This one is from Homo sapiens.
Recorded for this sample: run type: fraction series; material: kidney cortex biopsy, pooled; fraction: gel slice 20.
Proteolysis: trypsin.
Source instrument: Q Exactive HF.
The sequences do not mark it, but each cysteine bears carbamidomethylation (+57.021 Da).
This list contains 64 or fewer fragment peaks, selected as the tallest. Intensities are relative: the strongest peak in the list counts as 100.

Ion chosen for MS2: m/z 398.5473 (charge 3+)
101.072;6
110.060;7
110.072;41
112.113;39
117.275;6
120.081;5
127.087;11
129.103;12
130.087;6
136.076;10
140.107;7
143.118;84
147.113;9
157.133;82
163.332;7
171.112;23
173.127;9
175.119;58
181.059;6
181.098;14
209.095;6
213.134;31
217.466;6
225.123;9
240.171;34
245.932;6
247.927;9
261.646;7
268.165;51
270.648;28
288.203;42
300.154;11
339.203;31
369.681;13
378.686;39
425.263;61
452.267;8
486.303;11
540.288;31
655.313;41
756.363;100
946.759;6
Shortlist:
#1 (+26)-LQAVTDDHIR (prob. 0.90)
Calculated mass: 1192.6200 Da
Error: +0.0 ppm
Explained intensity: 75%
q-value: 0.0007
Protein: Flavin reductase (NADPH) (BLVRB, P30043)
Taxon: Homo sapiens
Order not fixed by the main ion series: none
Identified fragments:
101.072;6 <imm Q>
110.060;7 <?>
110.072;41 <imm H>
112.113;39 <a1+>
117.275;6 <?>
120.081;5 <?>
127.087;11 <?>
129.103;12 <?>
130.087;6 <?>
136.076;10 <?>
140.107;7 <b1+>
143.118;84 <internal-AV-CO>
147.113;9 <?>
157.133;82 <?>
163.332;7 <?>
171.112;23 <internal-AV>
173.127;9 <?>
175.119;58 <y1+>
181.059;6 <?>
181.098;14 <?>
209.095;6 <?>
213.134;31 <y3++>
217.466;6 <?>
225.123;9 <?>
240.171;34 <a2+>
245.932;6 <?>
247.927;9 <?>
261.646;7 <y4-H2O++>
268.165;51 <b2+>
270.648;28 <y4++>
288.203;42 <y2+>
300.154;11 <?>
339.203;31 <b3+>
369.681;13 <y6-H2O++>
378.686;39 <y6++>
425.263;61 <y3+>
452.267;8 <?>
486.303;11 <?>
540.288;31 <y4+>
655.313;41 <y5+>
756.363;100 <y6+>
946.759;6 <?>